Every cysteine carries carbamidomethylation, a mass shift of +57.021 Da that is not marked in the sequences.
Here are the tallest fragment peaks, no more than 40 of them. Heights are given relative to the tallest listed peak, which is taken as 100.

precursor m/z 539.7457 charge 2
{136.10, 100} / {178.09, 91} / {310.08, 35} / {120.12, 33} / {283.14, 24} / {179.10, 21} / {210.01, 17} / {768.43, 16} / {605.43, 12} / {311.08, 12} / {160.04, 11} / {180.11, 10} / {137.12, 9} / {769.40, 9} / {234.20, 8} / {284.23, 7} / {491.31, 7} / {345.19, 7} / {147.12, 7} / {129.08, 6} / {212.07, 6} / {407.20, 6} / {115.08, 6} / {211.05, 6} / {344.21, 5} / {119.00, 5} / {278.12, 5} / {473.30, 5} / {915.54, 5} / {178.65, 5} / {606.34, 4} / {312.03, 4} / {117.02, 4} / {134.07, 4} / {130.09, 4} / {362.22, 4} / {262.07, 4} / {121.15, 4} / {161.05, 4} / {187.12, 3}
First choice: YFYNEQSK (0.99)
Formula: C50H67N11O16; Theoretical neutral mass: 1077.4767 Da; Bonds covered: 6 of 7; Observed mass: 1077.477 Da; Order taken from the database: Y1-F2
Marked peaks: y1 +K = 147.12, y2 +S = 234.20, y3 +Q = 362.22, y4 +E = 491.31, y5 +N = 605.43, y6 +Y = 768.43, y1-H2O = 129.08, y3-H2O = 344.21, y3-NH3 = 345.19, y4-H2O = 473.30, a2 = 283.14, imm. F = 120.12, y5 M+1 = 606.34, y6 M+1 = 769.40

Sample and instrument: The protease used was trypsin. Which fragmentation method? HCD. Fragment tolerance: 0.5 m/z.